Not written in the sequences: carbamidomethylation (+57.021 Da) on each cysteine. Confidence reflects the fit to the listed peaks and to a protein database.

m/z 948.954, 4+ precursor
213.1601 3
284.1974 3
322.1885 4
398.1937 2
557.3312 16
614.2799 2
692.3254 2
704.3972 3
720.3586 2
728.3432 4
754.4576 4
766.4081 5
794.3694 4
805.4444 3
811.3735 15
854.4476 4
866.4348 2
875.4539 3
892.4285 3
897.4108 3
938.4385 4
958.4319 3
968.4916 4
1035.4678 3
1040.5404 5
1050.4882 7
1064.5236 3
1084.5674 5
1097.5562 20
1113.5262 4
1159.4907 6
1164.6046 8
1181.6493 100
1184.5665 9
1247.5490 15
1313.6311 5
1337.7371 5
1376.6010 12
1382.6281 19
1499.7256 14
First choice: KIDPPSQLNTLMMSSQAQLQCEEINAACSETLGK (60%)
Precursor neutral mass: 3791.787 Da
Marked peaks:
213.1601 3 unassigned
284.1974 3 unassigned
322.1885 4 unassigned
398.1937 2 unassigned
557.3312 16 unassigned
614.2799 2 unassigned
692.3254 2 unassigned
704.3972 3 unassigned
720.3586 2 unassigned
728.3432 4 unassigned
754.4576 4 unassigned
766.4081 5 b7
794.3694 4 y7
805.4444 3 unassigned
811.3735 15 unassigned
854.4476 4 unassigned
866.4348 2 unassigned
875.4539 3 unassigned
892.4285 3 unassigned
897.4108 3 unassigned
938.4385 4 unassigned
958.4319 3 unassigned
968.4916 4 unassigned
1035.4678 3 unassigned
1040.5404 5 unassigned
1050.4882 7 y10
1064.5236 3 unassigned
1084.5674 5 unassigned
1097.5562 20 b20-H2O++
1113.5262 4 unassigned
1159.4907 6 unassigned
1164.6046 8 unassigned
1181.6493 100 unassigned
1184.5665 9 unassigned
1247.5490 15 unassigned
1313.6311 5 unassigned
1337.7371 5 unassigned
1376.6010 12 unassigned
1382.6281 19 unassigned
1499.7256 14 unassigned

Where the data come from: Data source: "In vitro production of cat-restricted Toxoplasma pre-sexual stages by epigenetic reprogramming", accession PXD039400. Species in the dataset: Homo sapiens and Toxoplasma gondii RH. enzyme=trypsin. The instrument in this experiment was Q Exactive HF.